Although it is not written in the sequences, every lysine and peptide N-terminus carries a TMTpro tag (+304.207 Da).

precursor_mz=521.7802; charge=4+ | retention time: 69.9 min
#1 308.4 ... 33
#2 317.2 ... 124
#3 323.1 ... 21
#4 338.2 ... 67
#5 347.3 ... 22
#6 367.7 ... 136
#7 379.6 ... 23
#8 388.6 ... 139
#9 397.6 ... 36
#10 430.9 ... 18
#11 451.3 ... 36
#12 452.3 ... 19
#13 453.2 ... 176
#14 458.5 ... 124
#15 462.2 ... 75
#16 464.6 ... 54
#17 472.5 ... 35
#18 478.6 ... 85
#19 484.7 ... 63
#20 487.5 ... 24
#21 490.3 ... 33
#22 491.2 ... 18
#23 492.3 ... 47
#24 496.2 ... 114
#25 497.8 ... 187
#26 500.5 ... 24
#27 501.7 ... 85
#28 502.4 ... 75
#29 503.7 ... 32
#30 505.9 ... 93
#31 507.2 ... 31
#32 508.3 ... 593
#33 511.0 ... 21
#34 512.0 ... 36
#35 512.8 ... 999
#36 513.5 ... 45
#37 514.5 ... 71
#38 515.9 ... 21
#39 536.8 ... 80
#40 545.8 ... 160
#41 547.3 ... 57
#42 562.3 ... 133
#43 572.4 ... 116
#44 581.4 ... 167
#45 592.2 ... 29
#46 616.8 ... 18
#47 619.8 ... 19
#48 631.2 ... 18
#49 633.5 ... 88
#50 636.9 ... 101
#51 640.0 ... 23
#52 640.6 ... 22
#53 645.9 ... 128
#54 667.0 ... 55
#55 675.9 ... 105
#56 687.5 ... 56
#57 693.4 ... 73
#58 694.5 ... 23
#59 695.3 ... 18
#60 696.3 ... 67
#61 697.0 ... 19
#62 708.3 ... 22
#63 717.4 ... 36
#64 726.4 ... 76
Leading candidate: GETTTEAVDAATAE[Dehydrated]K 90%
Modified residues: dehydration on E14
Calculated monoisotopic mass: 2083.0930 Da
Error: -0.6 ppm
Explained intensity: 24%
Cleavages seen: 9 of 14
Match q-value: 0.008
From protein: Immunoglobulin G-binding protein G (spg, P06654)
Precursor neutral mass: 2083.092 Da
Explained peaks:
451.3 → y1 +K
562.3 → y2 +E[Dehydrated]
633.5 → y3 +A
317.2 → y3++
496.2 → y7++
545.8 → y8++ +V
581.4 → y9++ +A
645.9 → y10++ +E
693.4 → b4
497.8 → b7++ +TEA
675.9 → b11++
694.5 → b4 isotope

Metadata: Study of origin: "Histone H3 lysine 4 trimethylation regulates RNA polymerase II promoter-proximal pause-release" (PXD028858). The sample was prepared from Mus musculus. Sample conditions: strain: E14 embryonic stem cells, DPY30-mAID; material: cells; extract: immunoprecipitate; mixed conditions: vehicle (DMSO) 0 h and auxin 8 h; anti-RNA polymerase II and IgG control pull-downs. Protease for the digest: trypsin. Acquisition: CID on Orbitrap Fusion Lumos. Expect fragment mass errors of up to 0.5 m/z.